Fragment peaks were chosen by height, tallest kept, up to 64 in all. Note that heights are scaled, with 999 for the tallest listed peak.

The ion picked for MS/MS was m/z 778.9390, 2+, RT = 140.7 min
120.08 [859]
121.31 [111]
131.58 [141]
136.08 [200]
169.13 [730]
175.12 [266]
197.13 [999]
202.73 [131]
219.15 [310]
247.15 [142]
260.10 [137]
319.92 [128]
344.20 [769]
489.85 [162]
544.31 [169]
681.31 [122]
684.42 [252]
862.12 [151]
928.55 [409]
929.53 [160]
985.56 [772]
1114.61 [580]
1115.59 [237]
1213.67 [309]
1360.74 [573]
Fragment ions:
y1	175.12
y5	684.42
y7	928.55
y8	985.56
y9	1114.61
y10	1213.67
y11	1360.74
b2	197.13
b3	344.20
a2	169.13
int VF-28	219.15
int VF	247.15
immonium F	120.08
Proposed peptides:
#1 PVFVEGPFPLWLR	0.99
PTMs: none
Monoisotopic mass: 1555.8551 Da
Share of listed intensity explained: 79%
Backbone bonds with an ion: 7 of 12
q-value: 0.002
Source protein: Evolutionarily conserved signaling intermediate in Toll pathway, mitochondrial (Ecsit, Q9QZH6)
Organism: Mus musculus

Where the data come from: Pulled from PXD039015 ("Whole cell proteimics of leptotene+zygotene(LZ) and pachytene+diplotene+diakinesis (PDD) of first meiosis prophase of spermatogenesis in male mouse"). Material from Mus musculus was analysed. Digestion protease: trypsin. The spectra come from Q Exactive Plus, and fragmentation was by HCD.